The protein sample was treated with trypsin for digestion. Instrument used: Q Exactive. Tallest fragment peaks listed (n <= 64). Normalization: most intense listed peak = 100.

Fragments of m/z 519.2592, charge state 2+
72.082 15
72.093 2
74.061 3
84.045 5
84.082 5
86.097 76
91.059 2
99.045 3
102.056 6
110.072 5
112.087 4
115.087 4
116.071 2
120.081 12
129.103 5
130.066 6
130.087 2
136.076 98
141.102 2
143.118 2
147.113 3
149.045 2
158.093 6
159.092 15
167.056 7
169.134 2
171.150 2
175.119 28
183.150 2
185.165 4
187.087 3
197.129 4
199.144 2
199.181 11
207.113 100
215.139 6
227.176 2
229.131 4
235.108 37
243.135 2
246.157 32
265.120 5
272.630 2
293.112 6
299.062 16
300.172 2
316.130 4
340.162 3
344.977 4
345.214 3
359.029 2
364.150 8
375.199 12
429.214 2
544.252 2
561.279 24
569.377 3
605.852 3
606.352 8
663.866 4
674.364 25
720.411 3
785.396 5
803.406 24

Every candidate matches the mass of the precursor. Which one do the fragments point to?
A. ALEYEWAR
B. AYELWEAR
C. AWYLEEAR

Which one? B, AYELWEAR.

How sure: near certain
Peak assignments:
mz,ion
84.045,E-H2O immonium
86.097,L/I immonium
102.056,E immonium
112.087,R-NH3 immonium
136.076,Y immonium
158.093,y1-NH3
159.092,W immonium
175.119,y1
207.113,a2
215.139,internal EL-CO
229.131,y2-NH3
235.108,b2
243.135,internal EL
246.157,y2
265.120,internal YE-CO
272.630,y4-NH3^2
293.112,internal YE
300.172,internal LW
316.130,internal WE
364.150,b3
375.199,y3
429.214,internal ELW
544.252,y4-NH3
561.279,y4
674.364,y5
785.396,y6-H2O
803.406,y6